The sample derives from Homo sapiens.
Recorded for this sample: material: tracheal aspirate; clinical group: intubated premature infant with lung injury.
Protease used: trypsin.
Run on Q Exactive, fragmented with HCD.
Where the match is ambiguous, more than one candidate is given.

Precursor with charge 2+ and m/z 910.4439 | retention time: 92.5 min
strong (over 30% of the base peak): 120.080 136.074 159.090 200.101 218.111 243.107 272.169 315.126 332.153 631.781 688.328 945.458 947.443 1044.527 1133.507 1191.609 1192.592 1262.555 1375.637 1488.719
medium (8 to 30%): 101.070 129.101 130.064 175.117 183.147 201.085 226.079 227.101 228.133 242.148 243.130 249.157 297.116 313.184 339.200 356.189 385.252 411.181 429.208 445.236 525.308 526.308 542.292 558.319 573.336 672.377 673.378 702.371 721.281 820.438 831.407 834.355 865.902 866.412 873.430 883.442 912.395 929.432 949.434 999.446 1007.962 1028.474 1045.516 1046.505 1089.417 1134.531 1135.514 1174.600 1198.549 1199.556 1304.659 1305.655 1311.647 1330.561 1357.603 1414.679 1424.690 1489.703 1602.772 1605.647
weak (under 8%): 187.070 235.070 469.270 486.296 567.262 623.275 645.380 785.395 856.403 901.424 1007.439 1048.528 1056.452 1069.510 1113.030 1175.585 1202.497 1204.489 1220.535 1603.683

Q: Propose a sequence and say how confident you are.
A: SM(ox)GGKEDLIWELLNQA
Est. probability: 99%
Competing matches: none found

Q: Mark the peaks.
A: 101.070 is immonium Q, 159.090 is immonium W, 200.101 is y2-H2O, 201.085 is y2-NH3, 218.111 is y2, 235.070 is b2, 315.126 is y3-NH3, 332.153 is y3, 356.189 is int. LNQ, 429.208 is int. IWE, 445.236 is y4, 469.270 is int. LLNQ, 542.292 is int. LIWE, 558.319 is y5, 567.262 is b10²⁺, 623.275 is b11-NH3²⁺, 631.781 is b11²⁺, 688.328 is b12²⁺, 721.281 is b7, 834.355 is b8, 856.403 is y7-NH3, 865.902 is b15²⁺, 866.412 is b15²⁺ M+1, 873.430 is y7, 883.442 is b9-CH4SO, 901.424 is p-H2O²⁺, 929.432 is b9-H2O, 947.443 is b9, 1133.507 is b10, 1262.555 is b11, 1311.647 is b12-CH4SO, 1375.637 is b12, 1488.719 is b13, 1602.772 is b14

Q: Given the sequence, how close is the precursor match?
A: Referenced to the computed m/z of 910.4484, the error is -4.9 ppm.

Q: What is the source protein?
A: Serotransferrin (TF, P02787), residues 274 to 289.